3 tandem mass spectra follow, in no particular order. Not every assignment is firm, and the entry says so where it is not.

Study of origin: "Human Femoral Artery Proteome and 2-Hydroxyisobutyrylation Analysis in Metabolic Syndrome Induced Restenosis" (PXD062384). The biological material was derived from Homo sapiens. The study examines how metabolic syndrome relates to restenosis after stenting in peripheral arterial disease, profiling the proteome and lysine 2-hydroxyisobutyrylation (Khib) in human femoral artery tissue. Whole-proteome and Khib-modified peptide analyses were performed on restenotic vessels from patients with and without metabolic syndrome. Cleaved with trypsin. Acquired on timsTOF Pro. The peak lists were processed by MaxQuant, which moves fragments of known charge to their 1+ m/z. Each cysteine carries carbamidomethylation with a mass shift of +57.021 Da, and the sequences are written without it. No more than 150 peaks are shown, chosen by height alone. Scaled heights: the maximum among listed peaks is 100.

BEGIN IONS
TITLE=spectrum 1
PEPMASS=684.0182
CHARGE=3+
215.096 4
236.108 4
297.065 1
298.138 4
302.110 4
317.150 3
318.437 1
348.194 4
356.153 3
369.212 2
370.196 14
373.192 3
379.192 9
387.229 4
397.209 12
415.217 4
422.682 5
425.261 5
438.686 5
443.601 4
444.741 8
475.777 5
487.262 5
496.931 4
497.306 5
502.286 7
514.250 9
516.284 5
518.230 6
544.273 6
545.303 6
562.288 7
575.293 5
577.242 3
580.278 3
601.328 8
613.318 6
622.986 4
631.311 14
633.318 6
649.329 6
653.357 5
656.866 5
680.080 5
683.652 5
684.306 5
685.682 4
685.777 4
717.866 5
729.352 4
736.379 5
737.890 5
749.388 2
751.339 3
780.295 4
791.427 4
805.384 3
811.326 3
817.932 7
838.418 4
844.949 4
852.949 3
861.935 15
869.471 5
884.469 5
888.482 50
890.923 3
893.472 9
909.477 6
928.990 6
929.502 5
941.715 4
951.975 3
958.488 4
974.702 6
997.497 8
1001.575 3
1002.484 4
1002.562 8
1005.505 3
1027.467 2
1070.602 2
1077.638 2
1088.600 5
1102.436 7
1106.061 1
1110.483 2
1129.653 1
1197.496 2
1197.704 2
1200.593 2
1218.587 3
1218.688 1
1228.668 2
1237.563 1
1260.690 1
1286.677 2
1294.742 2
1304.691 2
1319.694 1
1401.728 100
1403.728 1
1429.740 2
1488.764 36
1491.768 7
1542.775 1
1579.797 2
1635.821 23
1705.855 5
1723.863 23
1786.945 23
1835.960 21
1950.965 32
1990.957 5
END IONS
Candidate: VDLSFSPSQ[Deamidated]SLPASHAHLR, strong
Backbone bonds with an ion: 12 of 18 | Neutral mass: 2049.033 Da
Peaks accounted for:
425.26	y_3
791.43	y_7
888.48	y_8
444.74	y_8++
1001.58	y_9
1088.60	y_10
1304.69	y_12
1401.73	y_13
1488.76	y_14
1635.82	y_15
861.94	y_16++
1835.96	y_17
1950.97	y_18
415.22	b_4
562.29	b_5
649.33	b_6
1070.60	y_10-H2O
1200.59	y_11-NH3
1286.68	y_12-H2O
736.38	y_14-NH3++
1705.86	y_16-NH3
909.48	y_17-H2O++
397.21	b_4-H2O
544.27	b_5-H2O
631.31	b_6-H2O
348.19	LSF internal
369.21	SLPA internal
514.25	PSQ[Deamidated]SL internal

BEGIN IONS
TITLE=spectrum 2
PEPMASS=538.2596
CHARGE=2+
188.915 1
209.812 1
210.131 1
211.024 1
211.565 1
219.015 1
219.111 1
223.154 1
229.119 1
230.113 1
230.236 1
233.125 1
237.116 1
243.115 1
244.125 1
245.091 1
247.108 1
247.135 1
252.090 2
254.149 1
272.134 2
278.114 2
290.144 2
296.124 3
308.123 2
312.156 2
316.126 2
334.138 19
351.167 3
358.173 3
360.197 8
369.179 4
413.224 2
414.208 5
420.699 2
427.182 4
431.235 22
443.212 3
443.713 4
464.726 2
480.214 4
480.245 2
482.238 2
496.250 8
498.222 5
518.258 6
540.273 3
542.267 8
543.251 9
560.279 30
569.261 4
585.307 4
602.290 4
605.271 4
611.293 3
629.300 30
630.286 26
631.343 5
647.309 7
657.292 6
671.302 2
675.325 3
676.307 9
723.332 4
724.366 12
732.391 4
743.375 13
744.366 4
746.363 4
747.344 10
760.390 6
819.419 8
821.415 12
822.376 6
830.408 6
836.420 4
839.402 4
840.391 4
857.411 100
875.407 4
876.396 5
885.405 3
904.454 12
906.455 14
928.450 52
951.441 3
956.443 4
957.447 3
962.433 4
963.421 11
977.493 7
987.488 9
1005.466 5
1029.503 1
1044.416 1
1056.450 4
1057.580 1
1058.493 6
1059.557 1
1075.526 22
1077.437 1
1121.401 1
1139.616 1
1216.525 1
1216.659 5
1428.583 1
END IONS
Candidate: FAD[Dehydrated]LSEAANR, weak; or FADLS[Dehydrated]EAANR, weak
The peaks do not settle the modification site.
Neutral mass: 1074.505 Da
Peaks accounted for, taking the likeliest candidate:
360.20	y_3
431.24	y_4
560.28	y_5
647.31	y_6
760.39	y_7
857.41	y_8
928.45	y_9
464.73	y_9++
219.11	b_2
316.13	b_3
272.13	y_2-NH3
413.22	y_4-H2O
414.21	y_4-NH3
542.27	y_5-H2O
543.25	y_5-NH3
629.30	y_6-H2O
630.29	y_6-NH3
743.38	y_7-NH3
839.40	y_8-H2O
840.39	y_8-NH3
420.70	y_8-NH3++
369.18	AD[Dehydrated]LS internal
427.18	D[Dehydrated]LSE internal

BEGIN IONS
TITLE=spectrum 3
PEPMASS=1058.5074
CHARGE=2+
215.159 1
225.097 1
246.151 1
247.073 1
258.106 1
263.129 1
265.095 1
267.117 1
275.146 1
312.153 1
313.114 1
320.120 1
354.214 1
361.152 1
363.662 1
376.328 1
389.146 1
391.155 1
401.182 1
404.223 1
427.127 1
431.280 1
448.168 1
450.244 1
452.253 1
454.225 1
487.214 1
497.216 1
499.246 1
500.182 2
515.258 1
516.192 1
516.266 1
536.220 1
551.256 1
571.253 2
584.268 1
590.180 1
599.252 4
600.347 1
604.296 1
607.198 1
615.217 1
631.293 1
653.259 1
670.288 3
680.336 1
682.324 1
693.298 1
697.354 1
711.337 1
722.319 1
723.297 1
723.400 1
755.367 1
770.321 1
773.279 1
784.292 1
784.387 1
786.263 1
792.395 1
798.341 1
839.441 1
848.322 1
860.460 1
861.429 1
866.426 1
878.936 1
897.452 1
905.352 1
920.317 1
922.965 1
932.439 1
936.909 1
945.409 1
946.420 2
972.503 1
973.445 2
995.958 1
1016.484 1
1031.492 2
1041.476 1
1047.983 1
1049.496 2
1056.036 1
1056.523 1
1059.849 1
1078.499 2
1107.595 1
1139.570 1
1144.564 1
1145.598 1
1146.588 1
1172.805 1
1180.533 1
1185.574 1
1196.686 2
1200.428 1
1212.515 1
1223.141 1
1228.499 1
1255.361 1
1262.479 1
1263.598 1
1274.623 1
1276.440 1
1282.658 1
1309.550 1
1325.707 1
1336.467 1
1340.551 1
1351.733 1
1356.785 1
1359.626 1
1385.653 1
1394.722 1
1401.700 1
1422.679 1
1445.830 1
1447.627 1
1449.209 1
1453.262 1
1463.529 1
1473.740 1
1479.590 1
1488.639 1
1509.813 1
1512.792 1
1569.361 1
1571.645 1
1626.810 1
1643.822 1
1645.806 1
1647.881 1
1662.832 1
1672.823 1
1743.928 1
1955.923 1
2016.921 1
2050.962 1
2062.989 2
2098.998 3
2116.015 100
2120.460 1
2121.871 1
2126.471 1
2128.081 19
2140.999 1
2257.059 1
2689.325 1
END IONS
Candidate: GDSGGPLLCN[Deamidated]NVAHGIVSYGK, very weak; or GDSGGPLLCNN[Deamidated]VAHGIVSYGK, very weak
The peaks do not settle the modification site.
Neutral mass: 2115.000 Da
Peaks accounted for, taking the likeliest candidate:
454.23	y_4
723.40	y_7
860.46	y_8
1645.81	y_15
972.50	y_19++
584.27	b_7
697.35	b_8
866.43	b_18-H2O++
1049.50	parent-H2O++
2116.02	parent